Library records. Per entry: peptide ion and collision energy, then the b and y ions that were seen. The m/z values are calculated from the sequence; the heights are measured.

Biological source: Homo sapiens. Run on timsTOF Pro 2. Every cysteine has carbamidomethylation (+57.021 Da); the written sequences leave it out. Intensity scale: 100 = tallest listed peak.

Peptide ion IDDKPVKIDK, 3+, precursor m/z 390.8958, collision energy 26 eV
350.224:100 y6++ | 375.224:42 y3+ | 455.274:26 b8++ | 503.319:94 y4+
529.298:42 y9++ | 602.387:20 y5+ | 699.440:30 y6+

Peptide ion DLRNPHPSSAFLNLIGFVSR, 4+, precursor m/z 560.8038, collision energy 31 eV
262.151:28 y2+ | 361.219:44 y3+ | 367.191:21 b6++ | 459.233:7 b8++
499.262:30 b4+ | 502.749:28 b9++ | 508.288:21 y4+ | 538.268:34 b10++
565.309:100 y5+ | 583.340:7 y10++ | 596.315:32 b5+ | 611.802:30 b11++
668.344:34 b12++ | 678.393:57 y6+ | 725.365:50 b13++ | 733.374:34 b6+
1222.596:14 b11+ | 1335.680:14 b12+

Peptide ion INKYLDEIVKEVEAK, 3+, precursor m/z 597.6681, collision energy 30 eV
218.150:23 y2+ | 446.261:62 y4+ | 495.269:11 b8++ | 522.800:26 y9++
575.304:56 y5+ | 636.856:49 y11++ | 703.398:38 y6+ | 747.404:29 b6+
782.435:11 y13++ | 787.427:100 b13++ | 802.467:12 y7+ | 1435.768:17 y12+

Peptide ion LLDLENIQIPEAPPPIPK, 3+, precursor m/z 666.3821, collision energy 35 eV
342.202:94 b3+ | 473.274:100 y9++ | 551.355:75 y5+ | 648.408:20 y6+
698.372:61 b6+ | 719.445:82 y7+ | 811.456:20 b7+ | 945.540:39 y9+

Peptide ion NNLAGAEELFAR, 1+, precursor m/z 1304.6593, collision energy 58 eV
342.177:30 b3+ | 541.273:74 b6+ | 635.351:100 y5+ | 799.358:50 b8+
892.452:100 y8+ | 1076.573:52 y10+ | 1130.548:22 b11+

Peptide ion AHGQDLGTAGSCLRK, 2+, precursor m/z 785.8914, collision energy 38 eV
394.183:67 b4+ | 509.210:63 b5+ | 622.294:15 b6+ | 679.316:57 b7+
720.382:65 y6+ | 780.363:15 b8+ | 949.488:100 y9+ | 1177.599:15 y11+

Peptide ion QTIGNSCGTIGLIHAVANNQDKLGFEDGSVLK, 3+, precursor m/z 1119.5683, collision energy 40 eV
343.198:100 b3+ | 503.319:25 y5+ | 761.325:41 b7+ | 1021.519:24 y19++
1083.024:12 b21++ | 1163.114:38 y22++ | 1298.690:56 y25++ | 1507.754:12 y29++
1622.832:25 b16+ | 1663.829:54 y15+